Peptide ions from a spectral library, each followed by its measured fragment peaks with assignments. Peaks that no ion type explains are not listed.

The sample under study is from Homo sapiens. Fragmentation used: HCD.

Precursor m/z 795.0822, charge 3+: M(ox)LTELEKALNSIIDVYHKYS
(197.129 30) [b2-CH4SO+]
(231.099 11) [internal TE]
(233.133 100) [a2+]
(261.128 64) [b2+]
(266.162 39) [internal HK]
(269.113 11) [y2+]
(301.131 17) [internal YH]
(315.169 8) [internal LNS]
(362.175 16) [b3+]
(397.209 36) [y3+]
(429.227 20) [internal YHK]
(473.214 9) [b4-H2O+]
(491.217 8) [b4+]
(512.760 10) [y8++]
(515.225 10) [internal DVYH]
(528.295 14) [internal VYHK]
(534.268 33) [y4+]
(592.287 10) [internal YHKY]
(604.305 8) [b5+]
(614.818 17) [b11-H2O++]
(623.822 11) [b11++]
(697.331 32) [y5+]
(733.340 11) [b6+]
(868.476 10) [b8-CH4SO+]
(911.428 39) [y7+]
(932.483 14) [b8+]
(947.009 7) [y16++]
(947.515 9) [y16++ isotope]
(1024.513 50) [y8+]
(1045.565 13) [b9+]
(1053.552 11) [y18-NH3++]
(1062.061 21) [y18++]
(1137.599 9) [y9+]
(1224.635 10) [y10+]
(1246.636 7) [b11+]
(1247.637 8) [b11+ isotope]
(1338.686 9) [y11+]
(1339.683 11) [y11+ isotope]
(1451.760 7) [y12+]
(1452.758 7) [y12+ isotope]
(1522.803 7) [y13+]
Chance of being right: 0.99